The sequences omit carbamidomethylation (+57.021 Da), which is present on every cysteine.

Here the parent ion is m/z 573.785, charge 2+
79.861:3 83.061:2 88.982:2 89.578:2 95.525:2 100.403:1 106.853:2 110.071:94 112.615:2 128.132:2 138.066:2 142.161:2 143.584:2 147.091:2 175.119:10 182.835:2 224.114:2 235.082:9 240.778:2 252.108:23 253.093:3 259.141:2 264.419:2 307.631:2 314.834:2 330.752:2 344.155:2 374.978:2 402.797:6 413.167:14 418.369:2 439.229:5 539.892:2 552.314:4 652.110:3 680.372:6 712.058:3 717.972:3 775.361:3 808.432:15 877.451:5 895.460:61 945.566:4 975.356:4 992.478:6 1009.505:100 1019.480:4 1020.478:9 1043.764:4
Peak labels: 175.119 is y1+, 439.229 is y3+, 552.314 is y4+, 680.372 is y5+, 808.432 is y6+, 895.460 is y7+, 1009.505 is y8+, 252.108 is b2+, 259.141 is y2-NH3+, 877.451 is y7-H2O+, 992.478 is y8-NH3+, 235.082 is b2-NH3+, 224.114 is a2+, 344.155 is int. SQQ, 110.071 is Imm-H
Candidate: HNSQQIYTR (confident)
Molecular formula: C48H75N17O16; Calculated mass: 1145.5578 Da; Explained intensity: 77%; Precursor neutral mass: 1145.555 Da

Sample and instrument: The sample is from Schistosoma mansoni. Sample details: material: esophageal fragment of adult worm; time: adult, 45 days after mouse infection. Proteins were cut into peptides with trypsin. Acquisition instrument: Q Exactive HF.